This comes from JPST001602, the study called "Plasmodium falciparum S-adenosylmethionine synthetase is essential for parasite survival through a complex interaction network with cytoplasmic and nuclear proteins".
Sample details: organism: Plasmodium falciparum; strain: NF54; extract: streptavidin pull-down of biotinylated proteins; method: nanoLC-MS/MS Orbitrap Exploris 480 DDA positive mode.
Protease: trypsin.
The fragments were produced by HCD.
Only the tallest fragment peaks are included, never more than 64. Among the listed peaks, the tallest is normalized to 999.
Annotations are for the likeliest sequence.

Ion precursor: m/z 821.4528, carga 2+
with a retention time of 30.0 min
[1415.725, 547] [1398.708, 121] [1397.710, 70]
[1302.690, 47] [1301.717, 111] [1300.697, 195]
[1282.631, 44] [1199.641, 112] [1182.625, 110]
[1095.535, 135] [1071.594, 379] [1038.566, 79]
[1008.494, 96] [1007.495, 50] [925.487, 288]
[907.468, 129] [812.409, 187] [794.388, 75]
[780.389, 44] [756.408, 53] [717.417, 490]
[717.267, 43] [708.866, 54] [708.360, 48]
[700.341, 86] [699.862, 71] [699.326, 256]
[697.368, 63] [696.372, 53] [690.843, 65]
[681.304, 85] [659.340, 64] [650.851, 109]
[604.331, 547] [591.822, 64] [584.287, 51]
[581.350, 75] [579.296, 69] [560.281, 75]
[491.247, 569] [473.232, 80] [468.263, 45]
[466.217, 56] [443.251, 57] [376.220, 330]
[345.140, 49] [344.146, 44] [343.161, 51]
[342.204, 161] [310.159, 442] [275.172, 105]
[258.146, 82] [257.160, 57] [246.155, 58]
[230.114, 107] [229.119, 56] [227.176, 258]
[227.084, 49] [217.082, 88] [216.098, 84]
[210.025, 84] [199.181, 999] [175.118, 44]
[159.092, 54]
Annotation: 275.172 = y2 +QK, 376.220 = y3 +T, 491.247 = y4 +D, 604.331 = y5 +I, 717.417 = y6 +I, 1071.594 = y7 +K(bio), 1199.641 = y8 +Q, 1300.697 = y9 +T, 650.851 = y9²⁺, 1415.725 = y10 +D, 708.360 = y10²⁺, 227.176 = b2 +II, 342.204 = b3 +D, 443.251 = b4 +T, 925.487 = b6 +QK(bio), 1038.566 = b7 +I, 257.160 = y2-H2O, 258.146 = y2-NH3, 473.232 = y4-H2O, 1182.625 = y8-NH3, 1397.710 = y10-H2O, 1398.708 = y10-NH3, 907.468 = b6-H2O, 199.181 = a2, 217.082 = internal DT, 229.119 = internal ID, 230.114 = internal TQ, 345.140 = internal DTQ, 468.263 = internal K(bio)I, 581.350 = internal K(bio)II, 584.287 = internal TQK(bio), 696.372 = internal K(bio)IID, 697.368 = internal TQK(bio)I, 708.866 = y10²⁺+i
Proposed peptide: IIDTQK(bio)IIDTQK, probability 90%
Mods: biotinylation on K6 | Calculated mass: 1640.8807 Da | Explained intensity: 71% | Bonds covered: 9 of 11 | Residues the ladder does not order: Q11-K12